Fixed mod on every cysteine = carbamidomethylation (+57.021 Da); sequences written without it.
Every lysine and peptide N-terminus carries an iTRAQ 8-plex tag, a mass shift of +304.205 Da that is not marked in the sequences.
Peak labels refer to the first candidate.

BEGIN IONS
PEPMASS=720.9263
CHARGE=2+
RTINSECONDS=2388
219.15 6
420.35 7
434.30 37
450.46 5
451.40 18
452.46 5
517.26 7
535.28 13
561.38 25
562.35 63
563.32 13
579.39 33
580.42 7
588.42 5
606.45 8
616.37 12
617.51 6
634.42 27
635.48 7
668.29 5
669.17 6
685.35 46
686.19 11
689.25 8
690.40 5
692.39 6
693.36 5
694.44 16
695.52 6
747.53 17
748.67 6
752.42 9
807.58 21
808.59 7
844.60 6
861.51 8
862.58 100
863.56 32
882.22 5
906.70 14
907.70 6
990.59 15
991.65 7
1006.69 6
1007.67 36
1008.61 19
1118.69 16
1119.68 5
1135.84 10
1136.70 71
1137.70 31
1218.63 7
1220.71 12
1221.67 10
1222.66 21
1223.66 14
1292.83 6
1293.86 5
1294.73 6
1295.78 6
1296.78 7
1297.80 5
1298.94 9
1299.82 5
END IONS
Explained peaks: 451.40 [y1], 579.39 [y2], 694.44 [y3], 807.58 [y4], 906.70 [y5], 1007.67 [y6], 434.30 [b1], 535.28 [b2], 634.42 [b3], 747.53 [b4], 862.58 [b5], 990.59 [b6], 561.38 [y2-18], 517.26 [b2-18], 616.37 [b3-18], 844.60 [b5-18], 606.45 [a3], 452.46 [y1 iso1], 580.42 [y2 iso1], 617.51 [b3-18 iso1], 635.48 [b3 iso1], 695.52 [y3 iso1], 748.67 [b4 iso1], 808.59 [y4 iso1], 863.56 [b5 iso1], 907.70 [y5 iso1], 991.65 [b6 iso1], 1008.61 [y6 iso1]
Peptide call: ETVLDQK, probability 99%
Modified residues: only the fixed ones
Calculated mass: 1439.8445 Da
Cleavages seen: 6 of 6
Order not shown by the fragments: none

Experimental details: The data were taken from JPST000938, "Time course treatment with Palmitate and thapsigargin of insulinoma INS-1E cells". organism=Rattus rattus. Conditions of this sample: material: INS-1E insulinoma cells; strain: INS-1E. Digestion was done with trypsin. Instrument used: LTQ Orbitrap Velos. Fragmentation used: CID. The fragment scans are low resolution (about ±0.5 m/z).